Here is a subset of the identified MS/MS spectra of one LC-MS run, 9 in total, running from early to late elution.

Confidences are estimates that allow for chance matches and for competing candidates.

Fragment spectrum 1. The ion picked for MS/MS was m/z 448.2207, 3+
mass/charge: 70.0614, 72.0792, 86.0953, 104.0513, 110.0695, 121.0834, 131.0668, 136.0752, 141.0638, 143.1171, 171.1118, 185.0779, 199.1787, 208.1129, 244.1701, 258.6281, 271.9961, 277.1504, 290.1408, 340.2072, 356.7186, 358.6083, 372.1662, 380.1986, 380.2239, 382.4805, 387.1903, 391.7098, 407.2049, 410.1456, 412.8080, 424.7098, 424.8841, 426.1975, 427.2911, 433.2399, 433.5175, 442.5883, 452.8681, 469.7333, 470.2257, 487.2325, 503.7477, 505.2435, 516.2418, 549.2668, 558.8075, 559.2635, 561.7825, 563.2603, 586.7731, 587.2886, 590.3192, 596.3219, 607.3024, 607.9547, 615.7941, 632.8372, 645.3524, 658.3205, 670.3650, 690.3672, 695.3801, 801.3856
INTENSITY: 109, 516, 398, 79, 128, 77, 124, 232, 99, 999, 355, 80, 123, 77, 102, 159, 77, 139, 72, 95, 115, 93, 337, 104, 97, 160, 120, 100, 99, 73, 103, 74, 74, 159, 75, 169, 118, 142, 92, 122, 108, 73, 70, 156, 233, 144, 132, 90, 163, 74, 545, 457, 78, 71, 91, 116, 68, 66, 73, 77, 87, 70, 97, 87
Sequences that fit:
  AVYAHWVPEDR	98%
Cleavages seen: 6 of 10
Peak identities:
- 72.0792: imm(V)
- 110.0695: imm(H)
- 136.0752: imm(Y)
- 143.1171: a2
- 171.1118: b2
- 258.6281: y4^2+
- 290.1408: y2
- 372.1662: int. YAH
- 469.7333: y7^2+
- 505.2435: y8^2+
- 516.2418: y4
- 586.7731: y9^2+
- 801.3856: y6

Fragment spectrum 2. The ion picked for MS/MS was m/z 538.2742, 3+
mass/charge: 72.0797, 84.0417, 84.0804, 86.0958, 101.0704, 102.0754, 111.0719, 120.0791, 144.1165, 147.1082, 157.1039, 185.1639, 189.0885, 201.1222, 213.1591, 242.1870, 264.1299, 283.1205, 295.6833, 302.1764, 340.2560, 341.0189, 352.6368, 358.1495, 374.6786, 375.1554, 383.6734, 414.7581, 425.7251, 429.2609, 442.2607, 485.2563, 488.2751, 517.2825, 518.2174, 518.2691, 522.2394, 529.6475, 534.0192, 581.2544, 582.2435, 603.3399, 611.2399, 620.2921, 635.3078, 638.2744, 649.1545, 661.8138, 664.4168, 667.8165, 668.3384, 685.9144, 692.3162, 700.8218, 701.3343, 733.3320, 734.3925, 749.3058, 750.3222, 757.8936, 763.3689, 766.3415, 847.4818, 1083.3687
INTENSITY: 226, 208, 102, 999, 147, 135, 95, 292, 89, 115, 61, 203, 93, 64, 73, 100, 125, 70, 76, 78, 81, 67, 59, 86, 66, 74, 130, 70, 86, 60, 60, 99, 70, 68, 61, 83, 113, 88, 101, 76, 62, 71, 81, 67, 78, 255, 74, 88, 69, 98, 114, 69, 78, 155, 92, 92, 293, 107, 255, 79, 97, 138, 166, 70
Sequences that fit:
  VIKDFMIQGGDFDK	90%
Cleavages seen: 6 of 13
From protein: Peptidyl-prolyl cis-trans isomerase (L484_017475, W9QW97)
Peak identities:
- 72.0797: imm(V)
- 84.0804: imm(K-17)
- 86.0958: imm(L/I)
- 101.0704: imm(Q)
- 120.0791: imm(F)
- 185.1639: a2
- 213.1591: b2
- 242.1870: int. IK
- 302.1764: b5^2+
- 375.1554: y7-17^2+
- 383.6734: y7^2+
- 488.2751: b8^2+
- 522.2394: int. KDFM
- 581.2544: y5
- 603.3399: b5
- 638.2744: y6
- 667.8165: b12-17^2+
- 692.3162: y12-17^2+
- 700.8218: y12^2+
- 734.3925: b6
- 749.3058: y7-17
- 766.3415: y7
- 847.4818: b7

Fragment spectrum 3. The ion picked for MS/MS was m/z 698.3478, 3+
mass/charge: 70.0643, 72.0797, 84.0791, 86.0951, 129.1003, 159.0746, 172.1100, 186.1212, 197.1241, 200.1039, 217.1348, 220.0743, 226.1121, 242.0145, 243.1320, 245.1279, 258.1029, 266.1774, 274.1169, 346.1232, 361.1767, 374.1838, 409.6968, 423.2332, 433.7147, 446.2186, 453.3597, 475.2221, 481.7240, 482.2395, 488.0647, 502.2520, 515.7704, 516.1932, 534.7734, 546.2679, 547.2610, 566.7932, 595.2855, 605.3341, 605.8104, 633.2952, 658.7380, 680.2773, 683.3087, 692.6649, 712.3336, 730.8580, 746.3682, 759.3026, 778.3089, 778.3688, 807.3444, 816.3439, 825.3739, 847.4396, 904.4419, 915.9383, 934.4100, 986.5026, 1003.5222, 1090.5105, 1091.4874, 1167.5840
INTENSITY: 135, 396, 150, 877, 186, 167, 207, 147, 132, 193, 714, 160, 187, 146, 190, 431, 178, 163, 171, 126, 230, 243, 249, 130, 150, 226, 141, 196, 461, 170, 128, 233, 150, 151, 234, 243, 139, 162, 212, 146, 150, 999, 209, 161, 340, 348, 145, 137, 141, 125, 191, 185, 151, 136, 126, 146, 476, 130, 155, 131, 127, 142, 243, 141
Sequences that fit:
  MISTSEEIAQVGTISANGER	90%
Cleavages seen: 10 of 19
From protein: Chaperonin CPN60-2 (L484_026878, W9RE69)
Peak identities:
- 72.0797: imm(V)
- 86.0951: imm(L/I)
- 159.0746: int. GT
- 217.1348: a2
- 243.1320: int. EI
- 245.1279: b2
- 346.1232: int. SEE
- 361.1767: y3
- 475.2221: y4
- 502.2520: y10^2+
- 546.2679: y5
- 633.2952: y6
- 692.6649: parent-17^3+
- 746.3682: y7
- 778.3089: b7
- 778.3688: y15-18^2+
- 847.4396: y8
- 904.4419: y9
- 915.9383: y18-18^2+
- 986.5026: y10-17
- 1003.5222: y10
- 1090.5105: b10

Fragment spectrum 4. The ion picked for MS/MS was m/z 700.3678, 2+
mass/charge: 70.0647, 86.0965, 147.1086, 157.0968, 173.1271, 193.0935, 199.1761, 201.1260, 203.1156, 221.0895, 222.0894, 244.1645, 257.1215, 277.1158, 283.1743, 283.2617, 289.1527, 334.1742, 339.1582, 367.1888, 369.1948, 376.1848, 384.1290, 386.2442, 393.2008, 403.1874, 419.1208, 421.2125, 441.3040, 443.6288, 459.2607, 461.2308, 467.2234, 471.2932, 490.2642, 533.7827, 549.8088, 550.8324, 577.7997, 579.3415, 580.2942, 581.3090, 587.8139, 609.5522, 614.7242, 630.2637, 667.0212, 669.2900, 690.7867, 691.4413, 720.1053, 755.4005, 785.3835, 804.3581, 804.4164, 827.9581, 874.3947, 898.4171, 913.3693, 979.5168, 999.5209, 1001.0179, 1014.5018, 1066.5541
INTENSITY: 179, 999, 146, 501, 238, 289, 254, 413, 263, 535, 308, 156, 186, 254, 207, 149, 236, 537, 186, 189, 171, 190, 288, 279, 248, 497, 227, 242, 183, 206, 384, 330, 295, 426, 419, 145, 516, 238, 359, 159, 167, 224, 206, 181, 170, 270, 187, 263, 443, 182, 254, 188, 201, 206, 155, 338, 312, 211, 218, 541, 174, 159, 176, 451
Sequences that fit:
  GYISPYFITNPK	90%
Cleavages seen: 5 of 11
From protein: Chaperonin CPN60-2 (L484_015157, W9SB24)
Peak identities:
- 70.0647: imm(P)
- 86.0965: imm(L/I)
- 193.0935: a2
- 221.0895: b2
- 244.1645: y2
- 334.1742: b3
- 421.2125: b4
- 459.2607: y4
- 490.2642: y8^2+
- 533.7827: y9^2+
- 581.3090: y10-18^2+
- 979.5168: y8
- 1066.5541: y9

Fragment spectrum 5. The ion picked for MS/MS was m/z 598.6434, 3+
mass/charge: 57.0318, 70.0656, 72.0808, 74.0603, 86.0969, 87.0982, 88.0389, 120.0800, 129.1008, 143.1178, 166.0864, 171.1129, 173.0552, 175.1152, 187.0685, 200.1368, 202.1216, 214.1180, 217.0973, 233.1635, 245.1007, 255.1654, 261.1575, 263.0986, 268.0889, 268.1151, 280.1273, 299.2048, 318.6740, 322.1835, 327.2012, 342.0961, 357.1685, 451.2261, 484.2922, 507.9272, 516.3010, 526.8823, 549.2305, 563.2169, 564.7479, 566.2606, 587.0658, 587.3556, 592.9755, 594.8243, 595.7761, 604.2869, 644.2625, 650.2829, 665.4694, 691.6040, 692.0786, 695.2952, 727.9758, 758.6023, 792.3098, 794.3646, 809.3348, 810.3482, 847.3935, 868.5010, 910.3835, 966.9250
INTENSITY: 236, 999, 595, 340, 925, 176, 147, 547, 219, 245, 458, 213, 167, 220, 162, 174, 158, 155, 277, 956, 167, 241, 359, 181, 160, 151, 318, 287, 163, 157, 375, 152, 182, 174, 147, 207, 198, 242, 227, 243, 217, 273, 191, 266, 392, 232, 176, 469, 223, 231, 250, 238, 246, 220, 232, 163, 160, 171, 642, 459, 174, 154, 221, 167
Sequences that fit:
  IFVGGIPTTVNEDEFR	90%
Cleavages seen: 8 of 15
From protein: Nuclear polyadenylated RNA-binding protein 4 (L484_020568, W9SBD2)
Peak identities:
- 70.0656: imm(P)
- 72.0808: imm(V)
- 74.0603: imm(T)
- 86.0969: imm(L/I)
- 88.0389: imm(D)
- 120.0800: imm(F)
- 143.1178: int. GI-28
- 171.1129: int. GI
- 175.1152: y1
- 214.1180: int. VN
- 233.1635: a2
- 261.1575: b2
- 322.1835: y2
- 327.2012: int. VGGI
- 451.2261: y3
- 549.2305: y4-17
- 566.2606: y4
- 587.3556: b6
- 595.7761: y10-17^2+
- 604.2869: y10^2+
- 695.2952: y5
- 792.3098: y6-17
- 809.3348: y6
- 868.5010: b9-18

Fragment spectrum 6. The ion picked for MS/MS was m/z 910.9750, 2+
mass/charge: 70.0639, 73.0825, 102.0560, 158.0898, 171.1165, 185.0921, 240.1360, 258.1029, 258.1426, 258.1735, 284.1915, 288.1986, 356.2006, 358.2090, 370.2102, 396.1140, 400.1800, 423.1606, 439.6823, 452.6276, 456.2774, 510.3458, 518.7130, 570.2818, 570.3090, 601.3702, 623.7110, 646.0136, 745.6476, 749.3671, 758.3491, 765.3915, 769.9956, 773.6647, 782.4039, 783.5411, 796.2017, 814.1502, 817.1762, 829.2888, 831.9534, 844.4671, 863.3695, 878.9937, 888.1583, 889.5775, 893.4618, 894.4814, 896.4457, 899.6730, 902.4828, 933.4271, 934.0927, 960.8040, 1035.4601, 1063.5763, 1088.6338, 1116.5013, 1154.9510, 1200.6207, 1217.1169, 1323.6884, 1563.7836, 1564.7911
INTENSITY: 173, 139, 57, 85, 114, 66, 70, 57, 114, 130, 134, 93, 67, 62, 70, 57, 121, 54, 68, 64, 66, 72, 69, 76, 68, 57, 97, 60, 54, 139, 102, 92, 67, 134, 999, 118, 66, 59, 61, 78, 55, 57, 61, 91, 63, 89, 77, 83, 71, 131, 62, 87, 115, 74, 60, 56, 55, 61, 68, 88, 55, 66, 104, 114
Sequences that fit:
  SAVPSGASTGIYEALELR	90%
Cleavages seen: 7 of 17
From protein: phosphopyruvate hydratase (L484_004312, W9SEQ1)
Peak identities:
- 70.0639: imm(P)
- 158.0898: y1-17
- 240.1360: b3-18
- 258.1426: b3
- 288.1986: y2
- 400.1800: int. PSGAS
- 570.2818: b7
- 601.3702: y5
- 758.3491: b9
- 782.4039: y15^2+
- 831.9534: y16^2+
- 893.4618: y7
- 1063.5763: y9
- 1563.7836: y15
- 1564.7911: y15 iso1

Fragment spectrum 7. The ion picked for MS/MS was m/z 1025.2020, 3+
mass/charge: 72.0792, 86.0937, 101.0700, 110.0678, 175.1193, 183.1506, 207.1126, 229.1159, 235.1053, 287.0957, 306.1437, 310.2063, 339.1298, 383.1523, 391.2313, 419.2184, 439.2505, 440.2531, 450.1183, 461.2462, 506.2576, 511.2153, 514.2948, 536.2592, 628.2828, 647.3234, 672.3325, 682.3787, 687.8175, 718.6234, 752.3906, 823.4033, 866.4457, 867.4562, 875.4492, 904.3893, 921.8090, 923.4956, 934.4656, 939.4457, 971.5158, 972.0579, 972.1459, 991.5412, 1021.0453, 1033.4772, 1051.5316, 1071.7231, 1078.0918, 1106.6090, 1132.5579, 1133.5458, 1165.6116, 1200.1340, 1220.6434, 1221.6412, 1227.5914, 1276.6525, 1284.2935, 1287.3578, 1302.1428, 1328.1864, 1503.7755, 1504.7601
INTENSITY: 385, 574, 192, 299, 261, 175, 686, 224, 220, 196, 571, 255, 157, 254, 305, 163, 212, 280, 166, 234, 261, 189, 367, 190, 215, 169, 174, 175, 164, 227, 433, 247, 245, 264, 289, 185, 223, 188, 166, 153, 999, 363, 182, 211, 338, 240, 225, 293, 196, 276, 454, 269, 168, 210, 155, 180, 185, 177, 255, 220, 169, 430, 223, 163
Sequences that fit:
  YAAISQDNGLVPIVEPEILLDGDHPIER	90%
Cleavages seen: 12 of 27
From protein: Fructose-bisphosphate aldolase (L484_025843, W9R2N5)
Peak identities:
- 72.0792: imm(V)
- 86.0937: imm(L/I)
- 101.0700: imm(Q)
- 175.1193: y1
- 207.1126: a2
- 229.1159: int. VE
- 235.1053: b2
- 287.0957: int. DNG
- 306.1437: b3
- 439.2505: int. PIVE
- 506.2576: b5
- 514.2948: y4
- 752.3906: y13^2+
- 823.4033: y7
- 866.4457: y15^2+
- 971.5158: y17^2+
- 1021.0453: y18^2+
- 1033.4772: b10
- 1132.5579: b11
- 1220.6434: y22^2+
- 1328.1864: y24^2+
- 1503.7755: y13

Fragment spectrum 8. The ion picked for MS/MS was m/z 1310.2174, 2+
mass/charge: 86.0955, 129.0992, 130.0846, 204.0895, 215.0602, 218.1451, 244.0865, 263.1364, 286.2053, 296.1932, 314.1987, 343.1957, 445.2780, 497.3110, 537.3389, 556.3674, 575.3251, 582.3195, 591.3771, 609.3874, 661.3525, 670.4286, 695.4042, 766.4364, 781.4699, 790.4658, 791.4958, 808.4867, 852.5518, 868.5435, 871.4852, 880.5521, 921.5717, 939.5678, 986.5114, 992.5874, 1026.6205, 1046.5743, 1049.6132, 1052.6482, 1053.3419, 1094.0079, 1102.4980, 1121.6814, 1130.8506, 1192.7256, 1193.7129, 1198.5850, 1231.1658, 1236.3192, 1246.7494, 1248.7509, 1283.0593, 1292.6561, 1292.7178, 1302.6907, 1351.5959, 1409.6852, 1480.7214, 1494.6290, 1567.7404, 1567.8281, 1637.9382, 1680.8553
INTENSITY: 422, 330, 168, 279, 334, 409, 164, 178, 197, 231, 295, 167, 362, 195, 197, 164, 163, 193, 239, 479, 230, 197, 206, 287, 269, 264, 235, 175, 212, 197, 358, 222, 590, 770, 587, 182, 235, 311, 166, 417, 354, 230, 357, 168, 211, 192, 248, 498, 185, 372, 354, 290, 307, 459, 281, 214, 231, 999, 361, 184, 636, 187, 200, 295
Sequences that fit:
  TVLLSIQALLSAPNPDDPLSENIAK	90%
Cleavages seen: 9 of 24
Peak identities:
- 86.0955: imm(L/I)
- 130.0846: y1-17
- 296.1932: b3-18
- 445.2780: y4
- 609.3874: b6-18
- 661.3525: y6
- 808.4867: b8-18
- 871.4852: y8
- 921.5717: b9-18
- 986.5114: y9
- 1121.6814: b11-18
- 1192.7256: b12-18
- 1193.7129: b12-17
- 1198.5850: y11
- 1409.6852: y13
- 1480.7214: y14
- 1567.7404: y15
- 1680.8553: y16

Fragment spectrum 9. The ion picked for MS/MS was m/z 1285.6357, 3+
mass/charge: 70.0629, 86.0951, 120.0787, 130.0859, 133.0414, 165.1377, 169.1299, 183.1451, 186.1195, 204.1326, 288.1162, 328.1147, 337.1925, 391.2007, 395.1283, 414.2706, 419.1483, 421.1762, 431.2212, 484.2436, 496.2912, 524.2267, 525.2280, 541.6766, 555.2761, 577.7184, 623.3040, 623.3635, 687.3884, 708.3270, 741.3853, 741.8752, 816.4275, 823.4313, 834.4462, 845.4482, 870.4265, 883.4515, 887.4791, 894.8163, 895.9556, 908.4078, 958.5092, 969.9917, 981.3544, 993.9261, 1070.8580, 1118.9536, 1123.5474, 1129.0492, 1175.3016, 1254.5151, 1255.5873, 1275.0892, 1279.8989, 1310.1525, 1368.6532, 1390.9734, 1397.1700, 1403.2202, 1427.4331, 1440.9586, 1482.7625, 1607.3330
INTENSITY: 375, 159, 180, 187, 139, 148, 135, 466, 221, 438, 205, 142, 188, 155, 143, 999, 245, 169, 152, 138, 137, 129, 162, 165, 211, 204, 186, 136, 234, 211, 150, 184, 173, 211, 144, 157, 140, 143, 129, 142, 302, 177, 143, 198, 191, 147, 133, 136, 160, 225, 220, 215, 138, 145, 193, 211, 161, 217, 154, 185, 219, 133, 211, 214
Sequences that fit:
  DPDPVVFLENELLYGESFPVSAEALDSSFC[Carbamidomethyl]LPIGK	90%
Cleavages seen: 12 of 34
From protein: Pyruvate dehydrogenase E1 component subunit beta (L484_017496, W9QLC8)
Peak identities:
- 70.0629: imm(P)
- 86.0951: imm(L/I)
- 120.0787: imm(F)
- 130.0859: y1-17
- 133.0414: imm(C(cam))
- 204.1326: y2
- 328.1147: b3
- 414.2706: y4
- 484.2436: int. PVSAE
- 524.2267: b5
- 555.2761: int. PVSAEA
- 623.3040: b6
- 687.3884: y6
- 834.4462: y7
- 883.4515: b8
- 895.9556: y17^2+
- 1123.5474: y10
- 1255.5873: b11
- 1368.6532: b12

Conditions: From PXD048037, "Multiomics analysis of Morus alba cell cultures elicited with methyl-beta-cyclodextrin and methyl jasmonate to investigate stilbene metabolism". Derived from Morus alba. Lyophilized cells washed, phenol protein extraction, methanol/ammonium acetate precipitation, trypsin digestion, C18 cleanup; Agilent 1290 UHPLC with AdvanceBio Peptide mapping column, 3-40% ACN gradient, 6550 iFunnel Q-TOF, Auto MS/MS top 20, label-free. Sample details: material: suspension culture cells; extract: total protein, phenol extraction, tryptic digest. Protease: trypsin. These are CID spectra acquired on 6550 iFunnel Q-TOF LC/MS.